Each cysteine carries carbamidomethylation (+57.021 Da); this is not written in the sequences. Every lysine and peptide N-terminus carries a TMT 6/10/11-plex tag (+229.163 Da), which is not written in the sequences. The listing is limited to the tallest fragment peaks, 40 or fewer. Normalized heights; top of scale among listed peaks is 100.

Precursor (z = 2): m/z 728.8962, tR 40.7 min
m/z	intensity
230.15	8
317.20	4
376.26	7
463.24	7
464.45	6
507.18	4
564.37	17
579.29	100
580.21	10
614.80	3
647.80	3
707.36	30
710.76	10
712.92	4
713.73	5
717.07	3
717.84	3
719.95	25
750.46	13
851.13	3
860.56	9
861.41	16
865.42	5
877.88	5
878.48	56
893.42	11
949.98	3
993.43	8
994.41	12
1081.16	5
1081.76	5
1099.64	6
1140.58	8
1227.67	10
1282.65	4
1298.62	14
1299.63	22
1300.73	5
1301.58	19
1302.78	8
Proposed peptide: SFDQWTSK
Reliability: near certain
PTMs: only the fixed ones
Bonds covered: 7 of 7
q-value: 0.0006
Protein: 2-5A-dependent ribonuclease (Rnasel, Q05921)
Observed mass: 1455.778 Da
Marked peaks:
ion	m/z
b1	317.20
y1	376.26
y2	463.24
y3	564.37
b3	579.29
b3 iso1	580.21
b4	707.36
p-H2O 2+	719.95
y4	750.46
y5-H2O	860.56
y5-NH3	861.41
a5	865.42
y5	878.48
b5	893.42
y6	993.43
b6	994.41
y7	1140.58

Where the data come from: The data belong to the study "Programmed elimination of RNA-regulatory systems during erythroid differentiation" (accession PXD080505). Species listed for the study: Homo sapiens and Mus musculus. The enzyme used for digestion was trypsin. These are CID spectra. Fragments were measured at unit resolution, so match them within 0.5 m/z.